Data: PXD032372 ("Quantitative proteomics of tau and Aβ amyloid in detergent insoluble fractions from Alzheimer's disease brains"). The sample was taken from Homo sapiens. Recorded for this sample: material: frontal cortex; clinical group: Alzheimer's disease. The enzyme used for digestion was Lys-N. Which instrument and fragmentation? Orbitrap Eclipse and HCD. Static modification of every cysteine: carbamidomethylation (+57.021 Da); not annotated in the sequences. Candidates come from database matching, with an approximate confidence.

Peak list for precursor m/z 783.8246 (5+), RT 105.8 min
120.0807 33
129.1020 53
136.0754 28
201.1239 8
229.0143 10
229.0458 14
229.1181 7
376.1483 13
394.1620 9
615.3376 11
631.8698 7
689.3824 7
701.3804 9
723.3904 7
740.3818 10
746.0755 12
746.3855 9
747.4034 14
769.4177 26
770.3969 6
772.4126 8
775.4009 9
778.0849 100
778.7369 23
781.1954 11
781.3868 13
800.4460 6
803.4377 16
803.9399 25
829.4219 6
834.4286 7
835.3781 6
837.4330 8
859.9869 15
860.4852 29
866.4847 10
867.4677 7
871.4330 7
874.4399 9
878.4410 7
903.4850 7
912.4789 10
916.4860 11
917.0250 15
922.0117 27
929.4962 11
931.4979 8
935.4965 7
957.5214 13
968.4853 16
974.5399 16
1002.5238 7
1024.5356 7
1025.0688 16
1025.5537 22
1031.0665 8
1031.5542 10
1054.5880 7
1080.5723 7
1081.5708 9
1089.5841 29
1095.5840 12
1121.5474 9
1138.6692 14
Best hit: KAAETTVVEVEEIVDIGAFAPEDIHIPQIYVHRLI, 60% / other, 40%
Precursor neutral mass: 3914.087 Da
Fragment matches:
1138.6692	y9
922.0117	y15^2
957.5214	y16^2
1031.0665	y17^2
701.3804	b7
800.4460	b8
929.4962	b9
120.0807	immonium F
136.0754	immonium Y